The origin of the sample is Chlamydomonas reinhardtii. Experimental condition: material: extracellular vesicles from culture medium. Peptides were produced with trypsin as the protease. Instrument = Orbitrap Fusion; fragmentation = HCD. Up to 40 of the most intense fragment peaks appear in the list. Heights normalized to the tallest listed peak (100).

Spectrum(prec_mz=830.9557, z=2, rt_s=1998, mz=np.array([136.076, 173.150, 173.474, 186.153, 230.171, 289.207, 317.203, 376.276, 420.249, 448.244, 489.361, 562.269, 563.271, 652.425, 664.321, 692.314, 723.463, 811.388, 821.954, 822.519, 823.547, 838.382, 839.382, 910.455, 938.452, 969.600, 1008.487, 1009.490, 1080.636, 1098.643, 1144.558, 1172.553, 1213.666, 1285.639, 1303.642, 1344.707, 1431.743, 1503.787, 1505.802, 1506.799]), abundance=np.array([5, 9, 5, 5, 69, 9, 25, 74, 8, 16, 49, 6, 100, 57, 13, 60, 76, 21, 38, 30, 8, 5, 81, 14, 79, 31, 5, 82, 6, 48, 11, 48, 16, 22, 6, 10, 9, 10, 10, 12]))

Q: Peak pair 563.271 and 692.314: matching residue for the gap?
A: The spacing of 129.043 matches glutamate (E), whose residue mass is 129.043.

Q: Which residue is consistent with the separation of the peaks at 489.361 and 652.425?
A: Difference 163.064, in line with tyrosine (Y) (residue mass 163.063).

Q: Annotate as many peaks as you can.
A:
- y1, 376.276
- y2, 489.361
- y3, 652.425
- y4, 723.463
- y6, 969.600
- y7, 1098.643
- y8, 1213.666
- y9, 1344.707
- b1, 317.203
- b2, 448.244
- b3, 563.271
- b4, 692.314
- b5, 839.382
- b6, 938.452
- b7, 1009.490
- b8, 1172.553
- b9, 1285.639
- y7-H2O, 1080.636
- a1, 289.207
- a2, 420.249
- a4, 664.321
- a5, 811.388
- a6, 910.455
- a8, 1144.558
- precursor-H2O++, 821.954
- imm. Y, 136.076
- tag ion, 230.171

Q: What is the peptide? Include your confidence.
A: (tmt)-SMDEFVAYLK(tmt)
Estimated confidence: firm, 99%

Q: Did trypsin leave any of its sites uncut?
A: None present.

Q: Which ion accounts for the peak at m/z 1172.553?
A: m/z 1172.553 is b8: the first 8 residues (SMDEFVAY), charge 1+.

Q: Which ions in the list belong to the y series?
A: y1, y2, y3, y4, y6, y7, y8 and y9.